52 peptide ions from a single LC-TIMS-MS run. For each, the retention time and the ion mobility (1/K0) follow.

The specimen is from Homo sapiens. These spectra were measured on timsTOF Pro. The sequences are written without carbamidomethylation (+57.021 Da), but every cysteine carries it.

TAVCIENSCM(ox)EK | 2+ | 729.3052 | 26.6 min | 0.971
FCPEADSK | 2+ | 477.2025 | 18.4 min | 0.831
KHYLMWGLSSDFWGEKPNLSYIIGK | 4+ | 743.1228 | 87.5 min | 0.948
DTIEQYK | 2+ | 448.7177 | 24.0 min | 0.798
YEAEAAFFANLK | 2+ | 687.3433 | 69.5 min | 0.987
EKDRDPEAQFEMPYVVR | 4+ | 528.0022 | 55.4 min | 0.782
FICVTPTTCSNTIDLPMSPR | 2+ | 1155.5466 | 75.9 min | 1.250
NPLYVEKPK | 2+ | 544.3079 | 24.8 min | 0.895
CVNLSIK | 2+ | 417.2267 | 33.8 min | 0.785
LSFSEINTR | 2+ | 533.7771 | 46.2 min | 0.881
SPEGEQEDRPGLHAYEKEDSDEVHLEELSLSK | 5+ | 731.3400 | 51.6 min | 0.973
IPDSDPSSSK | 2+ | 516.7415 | 17.0 min | 0.837
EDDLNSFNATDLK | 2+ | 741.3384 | 54.0 min | 1.013
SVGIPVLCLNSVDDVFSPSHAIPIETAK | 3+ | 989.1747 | 98.3 min | 1.073
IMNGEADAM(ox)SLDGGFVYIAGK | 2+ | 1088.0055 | 73.5 min | 1.235
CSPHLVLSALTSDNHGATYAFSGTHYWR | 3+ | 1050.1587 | 67.4 min | 1.134
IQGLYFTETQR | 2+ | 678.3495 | 52.7 min | 0.989
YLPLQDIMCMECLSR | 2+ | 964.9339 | 92.9 min | 1.132
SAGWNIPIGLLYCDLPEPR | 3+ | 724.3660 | 102.3 min | 0.975
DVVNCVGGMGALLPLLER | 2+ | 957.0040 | 101.8 min | 1.150
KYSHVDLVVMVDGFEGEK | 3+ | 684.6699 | 64.5 min | 0.896
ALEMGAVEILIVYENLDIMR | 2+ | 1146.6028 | 111.0 min | 1.267
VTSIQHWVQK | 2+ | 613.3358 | 33.3 min | 0.936
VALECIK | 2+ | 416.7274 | 33.8 min | 0.780
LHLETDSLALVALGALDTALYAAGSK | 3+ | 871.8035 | 110.7 min | 1.005
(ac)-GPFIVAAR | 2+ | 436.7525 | 54.2 min | 0.806
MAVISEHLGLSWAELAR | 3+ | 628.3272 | 79.0 min | 0.915
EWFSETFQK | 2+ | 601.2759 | 57.3 min | 0.920
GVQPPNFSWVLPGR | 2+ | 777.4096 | 80.9 min | 1.018
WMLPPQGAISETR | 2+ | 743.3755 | 62.3 min | 1.037
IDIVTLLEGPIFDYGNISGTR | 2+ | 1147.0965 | 109.8 min | 1.242
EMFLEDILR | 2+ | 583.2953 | 86.6 min | 0.899
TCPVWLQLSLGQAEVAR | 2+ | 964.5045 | 84.7 min | 1.142
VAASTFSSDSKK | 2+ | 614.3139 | 15.6 min | 0.935
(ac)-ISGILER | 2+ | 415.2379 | 39.4 min | 0.780
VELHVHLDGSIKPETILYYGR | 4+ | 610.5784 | 68.8 min | 0.936
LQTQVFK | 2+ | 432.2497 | 31.7 min | 0.794
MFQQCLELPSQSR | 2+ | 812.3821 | 55.6 min | 1.079
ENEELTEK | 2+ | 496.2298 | 14.8 min | 0.819
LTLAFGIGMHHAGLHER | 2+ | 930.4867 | 49.3 min | 1.244
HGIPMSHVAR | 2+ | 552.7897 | 17.9 min | 0.905
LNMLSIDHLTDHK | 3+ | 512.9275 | 52.3 min | 0.797
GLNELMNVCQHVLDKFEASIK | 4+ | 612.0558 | 91.9 min | 0.810
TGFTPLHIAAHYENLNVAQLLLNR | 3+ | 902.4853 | 88.7 min | 1.025
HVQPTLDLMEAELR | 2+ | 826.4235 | 64.6 min | 1.104
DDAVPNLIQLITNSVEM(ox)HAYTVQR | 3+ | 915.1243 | 107.2 min | 1.054
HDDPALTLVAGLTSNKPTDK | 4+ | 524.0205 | 63.0 min | 0.810
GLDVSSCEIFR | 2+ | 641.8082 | 59.1 min | 0.955
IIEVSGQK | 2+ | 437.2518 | 22.5 min | 0.783
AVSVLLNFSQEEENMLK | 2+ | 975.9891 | 87.8 min | 1.170
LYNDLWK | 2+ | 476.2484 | 50.3 min | 0.809
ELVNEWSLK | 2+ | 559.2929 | 55.6 min | 0.859